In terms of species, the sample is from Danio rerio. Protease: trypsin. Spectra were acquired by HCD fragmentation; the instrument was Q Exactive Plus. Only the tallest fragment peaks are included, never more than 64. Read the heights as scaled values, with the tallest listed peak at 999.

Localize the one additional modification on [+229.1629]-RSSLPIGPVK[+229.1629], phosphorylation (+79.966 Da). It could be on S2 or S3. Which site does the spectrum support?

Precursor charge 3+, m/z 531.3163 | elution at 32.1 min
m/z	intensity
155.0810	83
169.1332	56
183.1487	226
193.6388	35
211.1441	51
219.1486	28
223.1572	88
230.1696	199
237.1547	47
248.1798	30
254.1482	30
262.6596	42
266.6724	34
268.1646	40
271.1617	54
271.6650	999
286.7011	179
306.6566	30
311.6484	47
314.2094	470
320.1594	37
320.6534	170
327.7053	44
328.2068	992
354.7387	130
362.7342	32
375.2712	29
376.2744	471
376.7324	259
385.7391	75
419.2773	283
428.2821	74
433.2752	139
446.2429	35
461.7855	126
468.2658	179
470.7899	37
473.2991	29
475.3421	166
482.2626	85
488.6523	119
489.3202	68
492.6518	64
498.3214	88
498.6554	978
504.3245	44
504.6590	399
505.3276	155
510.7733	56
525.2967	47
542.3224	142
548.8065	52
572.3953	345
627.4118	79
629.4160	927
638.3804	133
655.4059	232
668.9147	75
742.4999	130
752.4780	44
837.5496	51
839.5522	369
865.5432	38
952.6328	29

b2(2+) at 237.1547 and b2 at 473.2991 can be matched with the modification on S3, but not with it on S2. The modification is placed on S3, which gives [+229.1629]-RSS[+79.9663]LPIGPVK[+229.1629].

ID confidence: 0.98
Interpreted peaks: 155.0810 = int GP, 183.1487 = int LP-CO, 193.6388 = b1(2+), 211.1441 = int LP, 230.1696 = cleaved tag, 237.1547 = b2(2+), 254.1482 = int GPV, 268.1646 = int PIG, 271.6650 = b3-H3PO4(2+), 286.7011 = y3(2+), 311.6484 = b3-H2O(2+), 320.6534 = b3(2+), 328.2068 = b4-H3PO4(2+), 376.2744 = y1, 376.7324 = b5-H3PO4(2+), 433.2752 = b6-H3PO4(2+), 461.7855 = b7-H3PO4(2+), 473.2991 = b2, 475.3421 = y2, 482.2626 = b6(2+), 498.6554 = precursor-H3PO4(3+), 510.7733 = b7(2+), 542.3224 = b3-H3PO4, 572.3953 = y3, 629.4160 = y4, 655.4059 = b4-H3PO4, 742.4999 = y5, 839.5522 = y6, 865.5432 = b6-H3PO4, 952.6328 = y7